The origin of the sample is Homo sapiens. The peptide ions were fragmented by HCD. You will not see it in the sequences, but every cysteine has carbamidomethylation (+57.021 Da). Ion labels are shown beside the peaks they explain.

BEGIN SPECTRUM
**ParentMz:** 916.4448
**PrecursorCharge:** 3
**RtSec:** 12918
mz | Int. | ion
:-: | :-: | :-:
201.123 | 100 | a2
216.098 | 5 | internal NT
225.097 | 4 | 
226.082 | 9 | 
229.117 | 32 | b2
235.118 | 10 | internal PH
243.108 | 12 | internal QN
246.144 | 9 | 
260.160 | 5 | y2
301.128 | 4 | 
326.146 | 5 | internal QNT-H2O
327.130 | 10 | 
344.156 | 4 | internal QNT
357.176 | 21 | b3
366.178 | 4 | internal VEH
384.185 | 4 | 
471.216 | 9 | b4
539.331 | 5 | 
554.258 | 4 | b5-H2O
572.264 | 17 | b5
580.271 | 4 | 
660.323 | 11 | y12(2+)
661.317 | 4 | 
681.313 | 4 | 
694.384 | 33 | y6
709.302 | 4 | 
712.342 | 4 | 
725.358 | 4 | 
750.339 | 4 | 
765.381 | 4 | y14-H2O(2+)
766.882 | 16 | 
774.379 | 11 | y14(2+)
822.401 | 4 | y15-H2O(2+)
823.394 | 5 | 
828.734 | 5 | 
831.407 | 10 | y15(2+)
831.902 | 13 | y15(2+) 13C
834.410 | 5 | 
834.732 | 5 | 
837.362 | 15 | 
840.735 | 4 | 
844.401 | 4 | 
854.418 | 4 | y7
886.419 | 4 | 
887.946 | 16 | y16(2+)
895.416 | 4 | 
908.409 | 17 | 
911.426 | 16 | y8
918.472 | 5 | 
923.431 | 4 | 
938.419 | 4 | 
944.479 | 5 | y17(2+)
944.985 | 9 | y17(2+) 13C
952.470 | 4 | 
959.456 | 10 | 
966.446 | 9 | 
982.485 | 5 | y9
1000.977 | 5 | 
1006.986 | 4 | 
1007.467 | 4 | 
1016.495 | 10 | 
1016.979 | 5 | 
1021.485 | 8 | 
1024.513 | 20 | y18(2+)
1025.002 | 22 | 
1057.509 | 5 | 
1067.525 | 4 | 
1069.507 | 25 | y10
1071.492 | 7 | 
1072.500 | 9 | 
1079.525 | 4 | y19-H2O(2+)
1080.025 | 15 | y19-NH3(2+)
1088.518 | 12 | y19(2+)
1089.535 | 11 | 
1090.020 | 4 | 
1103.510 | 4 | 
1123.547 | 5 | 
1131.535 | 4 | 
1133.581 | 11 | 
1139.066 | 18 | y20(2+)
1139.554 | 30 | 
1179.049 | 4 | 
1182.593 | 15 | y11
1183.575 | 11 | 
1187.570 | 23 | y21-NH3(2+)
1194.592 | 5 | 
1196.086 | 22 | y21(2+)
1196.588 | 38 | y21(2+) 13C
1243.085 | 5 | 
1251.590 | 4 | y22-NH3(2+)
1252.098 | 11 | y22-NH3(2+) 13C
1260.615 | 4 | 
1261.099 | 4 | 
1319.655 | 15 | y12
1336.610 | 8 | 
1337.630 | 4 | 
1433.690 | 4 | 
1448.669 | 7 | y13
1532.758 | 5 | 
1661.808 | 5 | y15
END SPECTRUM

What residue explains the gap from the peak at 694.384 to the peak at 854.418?
Subtraction gives 160.034, which matches the residue mass of cysteine (C) with carbamidomethylation (160.031).

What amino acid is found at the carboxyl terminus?
Glutamine, i.e. Q.

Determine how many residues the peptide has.
Residue count: 24.

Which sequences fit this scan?
DIQNTQCLLNVEHLSAGCPHVTLQ (confident)
Looks chimeric with: WNPVSDLLASGSGDSTAR (2+), giving b2 301.13, y8 750.34, y9 837.36, y10 908.41, y11 1021.49, y16 1532.76